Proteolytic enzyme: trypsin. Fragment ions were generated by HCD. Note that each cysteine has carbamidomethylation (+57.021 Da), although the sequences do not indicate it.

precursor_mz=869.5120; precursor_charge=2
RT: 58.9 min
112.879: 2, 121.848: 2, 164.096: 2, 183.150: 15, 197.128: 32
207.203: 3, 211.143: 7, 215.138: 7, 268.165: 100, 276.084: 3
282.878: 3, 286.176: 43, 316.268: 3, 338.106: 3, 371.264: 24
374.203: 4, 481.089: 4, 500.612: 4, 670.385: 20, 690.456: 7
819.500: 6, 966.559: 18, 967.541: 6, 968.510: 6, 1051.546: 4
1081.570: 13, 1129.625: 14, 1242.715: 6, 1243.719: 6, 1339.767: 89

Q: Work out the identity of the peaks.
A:
mz,ion
690.456,y(6)
819.500,y(7)
966.559,y(8)
1129.625,y(9)
1242.715,y(10)
1339.767,y(11)
670.385,y(11)^2
215.138,b(2)
286.176,b(3)
197.128,b(2)-18
268.165,b(3)-18
183.150,internal LP-28
211.143,internal LP
1243.719,y(10) 13C

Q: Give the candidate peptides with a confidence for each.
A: ITALPLYFEGFLLIK, probability 99%

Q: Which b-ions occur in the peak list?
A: b2 and b3.

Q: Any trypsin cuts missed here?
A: No site was missed.

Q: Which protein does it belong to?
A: Signal-transducing adaptor protein 1 (STAP1, Q9ULZ2), residues 21 to 35.

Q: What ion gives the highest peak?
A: The peak at m/z 268.165 comes from b(3)-18, that is, the first 3 residues (ITA), charge 1+ after loss of water.